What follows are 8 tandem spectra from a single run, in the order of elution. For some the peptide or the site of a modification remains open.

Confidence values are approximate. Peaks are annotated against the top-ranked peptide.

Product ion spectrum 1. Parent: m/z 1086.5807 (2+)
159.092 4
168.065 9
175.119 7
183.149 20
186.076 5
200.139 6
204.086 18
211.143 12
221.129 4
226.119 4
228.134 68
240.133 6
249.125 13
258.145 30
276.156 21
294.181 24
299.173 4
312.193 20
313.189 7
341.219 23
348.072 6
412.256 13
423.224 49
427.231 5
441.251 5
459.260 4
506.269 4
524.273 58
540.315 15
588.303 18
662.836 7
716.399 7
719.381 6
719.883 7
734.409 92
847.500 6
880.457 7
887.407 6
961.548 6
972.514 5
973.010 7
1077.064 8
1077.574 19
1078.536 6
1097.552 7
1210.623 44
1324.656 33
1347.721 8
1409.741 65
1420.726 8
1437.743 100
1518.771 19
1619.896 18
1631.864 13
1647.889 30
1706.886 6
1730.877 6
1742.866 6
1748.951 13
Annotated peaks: 183.149 [int LP-CO], 200.139 [a2], 211.143 [int LP], 221.129 [int TF-CO], 228.134 [b2], 249.125 [int TF], 258.145 [y2-H2O], 276.156 [y2], 294.181 [int PLT-H2O], 299.173 [int NIA], 312.193 [int PLT], 313.189 [int IAQ], 341.219 [b3], 412.256 [b4], 423.224 [y3], 427.231 [int NIAQ], 459.260 [int PLTF], 506.269 [y4-H2O], 524.273 [y4], 540.315 [b5], 588.303 [int PLTFE], 662.836 [b12 2+], 716.399 [y6-H2O], 719.381 [b13 2+], 719.883 [b13 2+ isotope], 734.409 [y6], 847.500 [y7], 880.457 [y15 2+], 961.548 [y8], 972.514 [y17 2+], 973.010 [y17 2+ isotope], 1077.064 [precursor-H2O 2+], 1077.574 [precursor-NH3 2+], 1210.623 [b11], 1324.656 [b12], 1420.726 [b13-NH3], 1437.743 [b13], 1518.771 [y13], 1619.896 [a15], 1631.864 [y14], 1647.889 [b15], 1742.866 [y15-NH3], 1748.951 [b16]
Ranking: {"INIAQIGDRNDNLPLTFEK as its M+1 isotope": "confident, 99%"}
Share of listed intensity explained: 84%
Cleavages seen: 11 of 18
From protein: Protein DD3-3 (DPMN_035789, A0A9D4MAC3)
Order taken from the database: I1-N2, G7-D11, P14-L15, E18-K19

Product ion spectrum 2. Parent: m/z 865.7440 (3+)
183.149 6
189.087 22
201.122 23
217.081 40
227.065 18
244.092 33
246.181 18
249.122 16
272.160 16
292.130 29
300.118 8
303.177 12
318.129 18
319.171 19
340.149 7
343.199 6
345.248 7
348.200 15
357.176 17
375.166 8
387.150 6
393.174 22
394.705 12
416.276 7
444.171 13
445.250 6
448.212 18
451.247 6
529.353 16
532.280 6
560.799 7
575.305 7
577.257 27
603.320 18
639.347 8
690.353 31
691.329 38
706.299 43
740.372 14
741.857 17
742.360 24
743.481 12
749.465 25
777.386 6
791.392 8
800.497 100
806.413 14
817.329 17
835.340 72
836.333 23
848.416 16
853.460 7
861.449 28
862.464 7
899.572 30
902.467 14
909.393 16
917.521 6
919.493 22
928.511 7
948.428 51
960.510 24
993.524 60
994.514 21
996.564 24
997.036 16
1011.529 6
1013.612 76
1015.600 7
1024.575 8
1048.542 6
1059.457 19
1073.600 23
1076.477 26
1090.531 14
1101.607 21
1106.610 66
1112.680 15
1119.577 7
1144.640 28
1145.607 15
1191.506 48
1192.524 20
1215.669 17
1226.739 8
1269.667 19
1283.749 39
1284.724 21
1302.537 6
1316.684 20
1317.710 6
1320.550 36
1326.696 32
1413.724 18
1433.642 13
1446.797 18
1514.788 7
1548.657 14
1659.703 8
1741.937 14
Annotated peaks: 319.171 [y3], 357.176 [int IQD], 394.705 [b6-H2O 2+], 445.250 [b3-H2O], 448.212 [y4], 451.247 [b7-H2O 2+], 577.257 [y5], 706.299 [y6], 806.413 [b6], 817.329 [y7-H2O], 835.340 [y7], 902.467 [b7-NH3], 919.493 [b7], 948.428 [y8], 1059.457 [y9-NH3], 1076.477 [y9], 1191.506 [y10], 1302.537 [y11-H2O], 1320.550 [y11], 1433.642 [y12], 1548.657 [y13], 1659.703 [y14-NH3]
Ranking: {"K(+43.01)KYNQTIQDLEDQLEEEESGR": "likely, 70%", "KK(+43.01)YNQTIQDLEDQLEEEESGR": "unlikely, 15%"}
From protein: Myosin motor domain-containing protein (DPMN_026642, A0A9D4RDQ0)

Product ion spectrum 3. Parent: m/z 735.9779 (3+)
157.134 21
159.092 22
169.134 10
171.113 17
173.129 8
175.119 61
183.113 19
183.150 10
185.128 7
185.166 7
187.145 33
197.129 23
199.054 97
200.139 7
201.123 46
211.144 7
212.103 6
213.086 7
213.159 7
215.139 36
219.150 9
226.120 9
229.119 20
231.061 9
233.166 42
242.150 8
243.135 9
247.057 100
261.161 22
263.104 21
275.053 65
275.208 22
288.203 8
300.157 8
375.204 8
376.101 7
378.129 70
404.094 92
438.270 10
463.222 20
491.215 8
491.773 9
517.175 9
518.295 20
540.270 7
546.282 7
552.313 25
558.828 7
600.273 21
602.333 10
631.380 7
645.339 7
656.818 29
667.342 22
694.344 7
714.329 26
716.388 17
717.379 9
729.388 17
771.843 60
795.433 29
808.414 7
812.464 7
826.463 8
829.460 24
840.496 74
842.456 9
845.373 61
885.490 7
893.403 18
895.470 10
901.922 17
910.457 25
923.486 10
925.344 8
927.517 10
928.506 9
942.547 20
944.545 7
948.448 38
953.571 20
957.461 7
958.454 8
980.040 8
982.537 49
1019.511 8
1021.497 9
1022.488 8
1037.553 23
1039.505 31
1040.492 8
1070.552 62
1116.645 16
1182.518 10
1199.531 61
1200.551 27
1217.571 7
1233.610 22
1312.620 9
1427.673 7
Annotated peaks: 247.057 [a2], 275.053 [b2], 275.208 [y2], 376.101 [a3], 378.129 [int FDD], 404.094 [b3], 438.270 [y3], 491.215 [int LFDD], 517.175 [b4], 552.313 [y4], 600.273 [y9 2+], 656.818 [y10 2+], 667.342 [y5], 714.329 [y11 2+], 771.843 [y12 2+], 795.433 [y6], 845.373 [y13 2+], 893.403 [y14-NH3 2+], 901.922 [y14 2+], 910.457 [y7], 1021.497 [y8-H2O], 1022.488 [y8-NH3], 1039.505 [y8], 1182.518 [y9-NH3], 1199.531 [y9], 1312.620 [y10]
Ranking: {"C(+39.99)MELFDDIC(+57.02)EDKDNYKK": "likely, 75%"}

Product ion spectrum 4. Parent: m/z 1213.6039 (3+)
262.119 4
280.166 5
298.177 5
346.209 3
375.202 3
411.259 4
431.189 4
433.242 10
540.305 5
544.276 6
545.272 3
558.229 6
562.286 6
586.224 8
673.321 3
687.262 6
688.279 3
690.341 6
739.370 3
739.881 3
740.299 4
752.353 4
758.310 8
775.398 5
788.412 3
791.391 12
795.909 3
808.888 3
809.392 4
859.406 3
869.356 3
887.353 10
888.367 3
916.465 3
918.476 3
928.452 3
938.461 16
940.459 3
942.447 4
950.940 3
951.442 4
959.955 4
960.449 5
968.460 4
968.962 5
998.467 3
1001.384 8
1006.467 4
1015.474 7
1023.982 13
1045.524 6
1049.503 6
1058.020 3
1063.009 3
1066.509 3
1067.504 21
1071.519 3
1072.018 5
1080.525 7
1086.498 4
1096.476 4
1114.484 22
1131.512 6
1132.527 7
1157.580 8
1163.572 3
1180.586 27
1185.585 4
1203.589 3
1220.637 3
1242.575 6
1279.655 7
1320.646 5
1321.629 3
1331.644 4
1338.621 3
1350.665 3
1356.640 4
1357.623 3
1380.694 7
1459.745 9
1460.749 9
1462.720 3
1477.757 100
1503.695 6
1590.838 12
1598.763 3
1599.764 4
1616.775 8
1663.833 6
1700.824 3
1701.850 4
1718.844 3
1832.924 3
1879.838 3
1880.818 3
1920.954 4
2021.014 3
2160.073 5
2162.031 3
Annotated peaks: 262.119 [int NF], 280.166 [int PTV-H2O], 298.177 [int PTV], 346.209 [y3], 375.202 [int NFI], 411.259 [int LPTV], 431.189 [int TSNQ], 433.242 [y4], 540.305 [int PTVIE], 544.276 [y5-H2O], 558.229 [a5], 562.286 [y5], 586.224 [b5], 673.321 [y6-NH3], 690.341 [y6], 739.370 [y13 2+], 740.299 [b7-H2O], 752.353 [b13 2+], 758.310 [b7], 791.391 [y7], 808.888 [b14 2+], 809.392 [b14 2+ isotope], 859.406 [b15 2+], 869.356 [b8-H2O], 887.353 [b8], 938.461 [y8], 950.940 [b17-H2O 2+], 951.442 [b17-NH3 2+], 959.955 [b17 2+], 960.449 [b17 2+ isotope], 1001.384 [b9], 1015.474 [b18-NH3 2+], 1023.982 [b18 2+], 1049.503 [y9-H2O], 1067.504 [y9], 1071.519 [b19-H2O 2+], 1072.018 [b19-NH3 2+], 1080.525 [b19 2+], 1096.476 [b10-H2O], 1114.484 [b10], 1163.572 [y10-NH3], 1180.586 [y10], 1242.575 [b11], 1279.655 [y11], 1338.621 [b12-H2O], 1356.640 [b12], 1380.694 [y12], 1459.745 [y13-H2O], 1460.749 [y13-NH3], 1477.757 [y13], 1503.695 [b13], 1590.838 [y14], 1598.763 [b14-H2O], 1599.764 [b14-NH3], 1616.775 [b14], 1701.850 [y15-NH3], 1832.924 [y16], 2021.014 [y18]
Ranking: {"FDGEHTAENLKNFITSNQLPTVIEFTQESAQK as its M+2 isotope": "confident, 99%"}
Share of listed intensity explained: 75%
Cleavages seen: 24 of 31
From protein: Protein disulfide-isomerase (DPMN_032325, A0A9D4M3R1)
Order taken from the database: F1-H5, T6-A7, A30-K32

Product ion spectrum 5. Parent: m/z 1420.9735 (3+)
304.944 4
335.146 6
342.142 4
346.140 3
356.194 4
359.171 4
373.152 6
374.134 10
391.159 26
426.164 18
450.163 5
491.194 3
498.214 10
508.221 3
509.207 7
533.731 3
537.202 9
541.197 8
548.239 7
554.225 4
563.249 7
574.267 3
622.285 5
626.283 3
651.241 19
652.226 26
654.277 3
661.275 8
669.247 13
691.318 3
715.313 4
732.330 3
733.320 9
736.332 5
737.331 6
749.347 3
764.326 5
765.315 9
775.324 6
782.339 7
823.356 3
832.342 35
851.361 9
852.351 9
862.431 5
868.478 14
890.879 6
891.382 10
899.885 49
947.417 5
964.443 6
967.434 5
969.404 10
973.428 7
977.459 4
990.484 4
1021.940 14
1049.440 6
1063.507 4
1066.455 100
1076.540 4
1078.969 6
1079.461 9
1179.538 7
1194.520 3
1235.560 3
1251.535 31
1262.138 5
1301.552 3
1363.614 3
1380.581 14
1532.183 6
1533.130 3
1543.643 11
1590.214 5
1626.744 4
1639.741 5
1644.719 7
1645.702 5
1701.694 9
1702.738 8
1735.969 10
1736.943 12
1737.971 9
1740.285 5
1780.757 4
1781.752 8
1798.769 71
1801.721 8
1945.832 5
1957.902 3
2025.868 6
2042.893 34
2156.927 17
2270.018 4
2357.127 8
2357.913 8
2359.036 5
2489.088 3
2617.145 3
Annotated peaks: 335.146 [y2], 356.194 [int NIQ], 359.171 [int NPF], 373.152 [b3-H2O], 374.134 [b3-NH3], 391.159 [b3], 426.164 [int DFY], 450.163 [int DGYN], 498.214 [y3], 533.731 [y8 2+], 537.202 [b4-NH3], 541.197 [int DFYD], 548.239 [int PGTYE], 554.225 [b4], 651.241 [b5-H2O], 652.226 [b5-NH3], 661.275 [y4], 669.247 [b5], 764.326 [b6-H2O], 765.315 [b6-NH3], 775.324 [y5], 782.339 [b6], 832.342 [y6], 851.361 [y14 2+], 852.351 [b7-NH3], 890.879 [y15-H2O 2+], 891.382 [y15-NH3 2+], 899.885 [y15 2+], 964.443 [b8-H2O], 969.404 [y7], 973.428 [y16 2+], 1021.940 [y17 2+], 1049.440 [y8-NH3], 1063.507 [b9-H2O], 1066.455 [y8], 1078.969 [y18 2+], 1179.538 [b10-NH3], 1194.520 [y9], 1235.560 [b11-H2O], 1251.535 [y10], 1380.581 [y11], 1532.183 [y26 2+], 1543.643 [y12], 1626.744 [b14-NH3], 1701.694 [y14], 1780.757 [y15-H2O], 1781.752 [y15-NH3], 1798.769 [y15], 1945.832 [y16], 2025.868 [y17-NH3], 2042.893 [y17], 2156.927 [y18], 2270.018 [y19]
Ranking: {"QDFYDISLVDGYNIQMSINPFPGTYEGQPHGNYYC(+57.02)R as its M+2 isotope": "probable, 95%"}
Share of listed intensity explained: 75%
Cleavages seen: 22 of 35
From protein: Thaumatin-like protein (DPMN_098697, A0A9D4LCL7)
Order taken from the database: Q1-F3, S7-D10, G11-S17, G23-T24, C35-R36

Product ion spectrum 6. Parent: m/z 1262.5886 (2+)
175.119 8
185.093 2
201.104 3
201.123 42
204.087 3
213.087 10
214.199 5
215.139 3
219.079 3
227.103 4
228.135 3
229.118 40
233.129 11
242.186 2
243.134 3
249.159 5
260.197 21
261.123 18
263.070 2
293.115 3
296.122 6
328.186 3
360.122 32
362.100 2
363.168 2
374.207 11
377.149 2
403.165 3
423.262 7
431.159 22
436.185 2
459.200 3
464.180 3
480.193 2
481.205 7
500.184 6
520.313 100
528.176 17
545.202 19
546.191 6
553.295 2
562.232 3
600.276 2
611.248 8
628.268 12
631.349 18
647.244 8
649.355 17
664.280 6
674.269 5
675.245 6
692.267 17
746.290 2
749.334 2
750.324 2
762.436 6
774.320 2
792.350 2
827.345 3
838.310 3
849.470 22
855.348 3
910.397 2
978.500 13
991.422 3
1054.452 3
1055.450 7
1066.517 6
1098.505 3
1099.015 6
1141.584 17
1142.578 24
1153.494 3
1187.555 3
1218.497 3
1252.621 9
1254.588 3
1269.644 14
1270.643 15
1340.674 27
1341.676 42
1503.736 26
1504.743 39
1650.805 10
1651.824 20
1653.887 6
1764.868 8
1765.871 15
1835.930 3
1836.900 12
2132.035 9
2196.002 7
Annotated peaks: 185.093 [int PD-CO], 201.123 [a2], 213.087 [int PD], 215.139 [int IE-CO], 219.079 [int M(+15.99)A], 227.103 [int EP], 229.118 [b2], 233.129 [int PY-CO], 242.186 [y2-H2O], 243.134 [int IE], 260.197 [y2], 261.123 [int PY], 263.070 [int DM(+15.99)], 293.115 [int YE], 328.186 [b3], 360.122 [int PDM(+15.99)], 363.168 [int YAQ], 374.207 [int PYL], 423.262 [y3], 431.159 [int PDM(+15.99)A], 520.313 [y4], 631.349 [y5-H2O], 649.355 [y5], 762.436 [y6], 849.470 [y7], 855.348 [b8-H2O], 1098.505 [y18 2+], 1099.015 [y18 2+ isotope], 1141.584 [y9], 1142.578 [y9 isotope], 1269.644 [y10], 1270.643 [y10 isotope], 1340.674 [y11], 1341.676 [y11 isotope], 1503.736 [y12], 1504.743 [y12 isotope], 1650.805 [y13], 2196.002 [y18]
Ranking: {"DLVPDM(+15.99)AN(+0.98)FYAQYESIEPYLK as its M+1 isotope": "probable, 85%"}
Share of listed intensity explained: 67%
Cleavages seen: 13 of 20
From protein: Succinate dehydrogenase [ubiquinone] iron-sulfur subunit, mitochondrial (DPMN_124049, A0A9D4JRV0)
Order taken from the database: D1-L2, P4-N8, Y13-E14, L20-K21

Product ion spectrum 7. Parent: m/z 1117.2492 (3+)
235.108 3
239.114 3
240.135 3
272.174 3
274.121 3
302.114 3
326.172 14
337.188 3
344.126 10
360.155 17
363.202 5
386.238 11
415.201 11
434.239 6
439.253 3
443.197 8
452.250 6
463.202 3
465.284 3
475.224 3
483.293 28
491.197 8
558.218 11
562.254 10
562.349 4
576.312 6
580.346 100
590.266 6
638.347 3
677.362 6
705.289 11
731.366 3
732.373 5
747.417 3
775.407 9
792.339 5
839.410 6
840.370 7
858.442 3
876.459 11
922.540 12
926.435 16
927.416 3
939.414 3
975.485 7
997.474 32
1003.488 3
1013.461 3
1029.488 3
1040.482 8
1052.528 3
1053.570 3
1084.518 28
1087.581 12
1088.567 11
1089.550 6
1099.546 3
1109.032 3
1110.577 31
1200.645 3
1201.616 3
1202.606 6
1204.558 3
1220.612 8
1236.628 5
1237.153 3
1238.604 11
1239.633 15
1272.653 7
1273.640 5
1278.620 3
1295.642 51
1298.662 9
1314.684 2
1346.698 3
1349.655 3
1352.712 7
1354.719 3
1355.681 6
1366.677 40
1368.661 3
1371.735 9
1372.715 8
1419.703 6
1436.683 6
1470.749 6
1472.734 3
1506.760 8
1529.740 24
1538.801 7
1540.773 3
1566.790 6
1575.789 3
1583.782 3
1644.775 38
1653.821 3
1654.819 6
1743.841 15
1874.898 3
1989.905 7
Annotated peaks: 240.135 [int PAA], 326.172 [int PDL], 337.188 [int PPAA], 363.202 [int PPPA], 386.238 [y4], 434.239 [int PPPAA], 439.253 [int PDLL], 483.293 [y5], 576.312 [int PDLLH], 580.346 [y6], 638.347 [b6], 677.362 [int PDLLHT], 775.407 [b7], 858.442 [b8-H2O], 876.459 [b8], 922.540 [y10], 1053.570 [y11], 1201.616 [b11], 1236.628 [y23 2+], 1239.633 [y13], 1272.653 [b12], 1352.712 [y14], 1355.681 [y25 2+], 1472.734 [b27-H2O 2+], 1538.801 [y15], 1566.790 [b14], 1653.821 [y16], 1654.819 [y16 isotope]
Ranking: {"AQPDLLHTPDLAFFKDWLEGMGATLPPPAAK as its M+2 isotope": "confident, 99%"}
Share of listed intensity explained: 32%
Cleavages seen: 15 of 30
From protein: Hsp70-interacting protein N-terminal domain-containing protein (DPMN_115485, A0A9D4QTE1)
Order taken from the database: A1-L6, P9-L11, E19-G20, G22-L25, P28-K31

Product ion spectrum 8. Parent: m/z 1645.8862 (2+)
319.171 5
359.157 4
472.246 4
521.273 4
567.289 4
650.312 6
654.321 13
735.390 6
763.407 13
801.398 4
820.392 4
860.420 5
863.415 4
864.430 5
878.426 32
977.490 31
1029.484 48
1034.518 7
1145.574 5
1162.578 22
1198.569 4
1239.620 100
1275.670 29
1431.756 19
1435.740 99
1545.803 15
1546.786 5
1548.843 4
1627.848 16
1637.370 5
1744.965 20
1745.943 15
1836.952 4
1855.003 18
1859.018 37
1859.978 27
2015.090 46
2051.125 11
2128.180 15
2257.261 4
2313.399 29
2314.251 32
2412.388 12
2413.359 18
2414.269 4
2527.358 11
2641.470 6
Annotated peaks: 319.171 [y3], 359.157 [int TQE], 521.273 [b4], 567.289 [y5], 650.312 [b5], 654.321 [y6], 763.407 [b6], 801.398 [y7], 860.420 [b7-H2O], 878.426 [b7], 977.490 [b8], 1029.484 [y9], 1034.518 [b9], 1162.578 [b10], 1239.620 [y11], 1275.670 [b11], 1431.756 [b13], 1435.740 [y13], 1545.803 [b14], 1548.843 [y14], 1627.848 [b15-NH3], 1744.965 [y16], 1836.952 [b17-H2O], 1855.003 [b17], 1859.018 [y17], 2015.090 [y19], 2051.125 [b19], 2128.180 [y20], 2527.358 [y24]
Ranking: {"KYTQEIDVGQIGVNVPIPVPLPMFSFTGSR as its M+1 isotope": "probable, 90%"}
Share of listed intensity explained: 77%
Cleavages seen: 18 of 29
From protein: methylmalonate-semialdehyde dehydrogenase (CoA acylating) (DPMN_094828, A0A9D4L5R8)
Order taken from the database: K1-Q4, G12-V13, V15-P16, P18-V19, P20-L21, P22-M23, F26-T27, G28-R30

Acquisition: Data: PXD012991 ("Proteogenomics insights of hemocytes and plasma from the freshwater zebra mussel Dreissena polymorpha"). Source organism: Dreissena polymorpha. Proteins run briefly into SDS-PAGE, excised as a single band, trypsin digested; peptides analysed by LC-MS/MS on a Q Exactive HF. Digested with trypsin.